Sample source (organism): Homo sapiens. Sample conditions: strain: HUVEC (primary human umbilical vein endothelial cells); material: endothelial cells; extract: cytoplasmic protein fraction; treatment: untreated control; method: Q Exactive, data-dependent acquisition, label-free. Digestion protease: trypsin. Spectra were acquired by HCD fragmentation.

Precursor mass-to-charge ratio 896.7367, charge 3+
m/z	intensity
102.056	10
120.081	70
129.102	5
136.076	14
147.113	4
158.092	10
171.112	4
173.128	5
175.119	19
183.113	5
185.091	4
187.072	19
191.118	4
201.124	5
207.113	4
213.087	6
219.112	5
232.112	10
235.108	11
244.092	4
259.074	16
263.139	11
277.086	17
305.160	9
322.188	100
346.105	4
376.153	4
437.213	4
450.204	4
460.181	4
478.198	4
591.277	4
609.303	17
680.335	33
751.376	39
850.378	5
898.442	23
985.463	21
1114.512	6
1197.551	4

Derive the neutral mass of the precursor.
The calculation (m/z − 1.00728) × 3 returns 2687.188 Da.

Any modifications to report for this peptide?
Reportable modification: yes; carbamidomethylation on C7 and oxidation on M14.

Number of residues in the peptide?
The peptide has 24 residues.

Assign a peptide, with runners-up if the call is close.
SGEGFLC[Carbamidomethyl]VFSITEM[Oxidation]ESFAATADFR (almost certain)

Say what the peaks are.
102.06  E immonium
120.08  F immonium
158.09  y(1)-NH3
173.13  internal-SI-CO
175.12  y(1)
183.11  internal-SI-H2O
187.07  internal-GE
201.12  internal-SI
207.11  internal-FS-CO
219.11  y(3)(2+)
235.11  internal-FS
244.09  internal-GEG
259.07  internal-EM[Oxidation]-H2O
277.09  internal-EM[Oxidation]
305.16  y(2)-NH3
322.19  y(2)
437.21  y(3)
460.18  b(5)-H2O
478.20  b(5)
591.28  b(6)
609.30  y(5)
680.34  y(6)
751.38  y(7)
850.38  b(8)
898.44  y(8)
985.46  y(9)
1114.51  y(10)
1197.55  b(11)

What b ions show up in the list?
b5, b6, b8 and b11.